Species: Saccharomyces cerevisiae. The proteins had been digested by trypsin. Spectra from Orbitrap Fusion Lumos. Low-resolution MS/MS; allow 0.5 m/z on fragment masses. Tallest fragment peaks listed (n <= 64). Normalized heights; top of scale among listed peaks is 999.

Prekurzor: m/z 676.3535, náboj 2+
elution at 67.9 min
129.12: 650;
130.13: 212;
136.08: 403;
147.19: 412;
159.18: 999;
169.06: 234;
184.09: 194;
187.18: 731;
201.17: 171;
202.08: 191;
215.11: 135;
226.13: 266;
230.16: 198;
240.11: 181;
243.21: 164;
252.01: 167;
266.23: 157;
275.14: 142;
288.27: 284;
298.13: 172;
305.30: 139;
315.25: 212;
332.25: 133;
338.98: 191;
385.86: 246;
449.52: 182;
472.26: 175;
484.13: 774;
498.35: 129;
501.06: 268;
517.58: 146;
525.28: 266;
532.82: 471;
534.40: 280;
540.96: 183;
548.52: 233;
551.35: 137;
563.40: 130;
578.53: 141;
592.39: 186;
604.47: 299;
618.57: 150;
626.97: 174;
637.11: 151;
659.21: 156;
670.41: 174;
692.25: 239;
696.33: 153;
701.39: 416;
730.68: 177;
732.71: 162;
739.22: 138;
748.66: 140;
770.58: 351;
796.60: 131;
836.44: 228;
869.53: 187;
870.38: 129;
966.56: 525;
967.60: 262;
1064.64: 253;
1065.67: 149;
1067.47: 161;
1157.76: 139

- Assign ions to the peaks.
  [(147.19, "y_1 +K"), (275.14, "y_2 +K"), (604.47, "y_5 +SIE"), (701.39, "y_6 +P"), (967.60, "y_8 +VS[Phospho]"), (1064.64, "y_9 +P"), (532.82, "y_9++"), (187.18, "b_2 +SV"), (288.27, "b_3 +T"), (129.12, "y_1-H2O"), (770.58, "y_7-H3PO4"), (869.53, "y_8-H3PO4"), (966.56, "y_9-H3PO4"), (534.40, "y_10-H3PO4++"), (159.18, "a_2"), (484.13, "y_9-H3PO4++ or y_8++"), (870.38, "y_8-H3PO4 13C"), (1065.67, "y_9 13C")]

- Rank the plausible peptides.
  - SVTPVS[Phospho]PSIEKK 0.99

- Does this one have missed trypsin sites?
  1, on the C-terminal side of K11.

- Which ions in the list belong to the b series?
  b2 and b3.

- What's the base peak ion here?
  The signal at m/z 159.18 corresponds to a_2, namely the first 2 residues (SV), charge 1+, minus CO.

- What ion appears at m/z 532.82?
  The peak at m/z 532.82 is the ion y_9++, which here means the last 9 residues (PVSPSIEKK), charge 2+.